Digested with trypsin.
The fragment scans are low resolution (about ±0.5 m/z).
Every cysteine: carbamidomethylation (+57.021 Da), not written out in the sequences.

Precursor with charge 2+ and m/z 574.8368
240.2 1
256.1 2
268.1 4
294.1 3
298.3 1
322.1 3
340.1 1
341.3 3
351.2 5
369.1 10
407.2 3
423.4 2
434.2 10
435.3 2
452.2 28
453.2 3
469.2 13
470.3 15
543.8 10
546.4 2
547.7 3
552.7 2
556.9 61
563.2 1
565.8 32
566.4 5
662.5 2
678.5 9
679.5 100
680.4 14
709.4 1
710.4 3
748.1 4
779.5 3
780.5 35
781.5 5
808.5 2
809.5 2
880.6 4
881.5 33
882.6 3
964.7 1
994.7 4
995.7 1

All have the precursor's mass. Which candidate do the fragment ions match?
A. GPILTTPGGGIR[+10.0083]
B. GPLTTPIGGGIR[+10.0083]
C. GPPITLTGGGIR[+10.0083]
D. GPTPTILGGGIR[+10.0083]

The answer is B, GPLTTPIGGGIR[+10.0083].

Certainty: 0.99
Explained peaks: 298.3 -> y2, 469.2 -> y5, 679.5 -> y7, 780.5 -> y8, 881.5 -> y9, 994.7 -> y10, 546.4 -> y11^2+, 268.1 -> b3, 369.1 -> b4, 470.3 -> b5, 680.4 -> b7, 351.2 -> b4-H2O, 240.2 -> a3, 341.3 -> a4, 452.2 -> y5-NH3 or b5-H2O, 565.8 -> parent-H2O^2+, 781.5 -> y8 isotope, 882.6 -> y9 isotope, 995.7 -> y10 isotope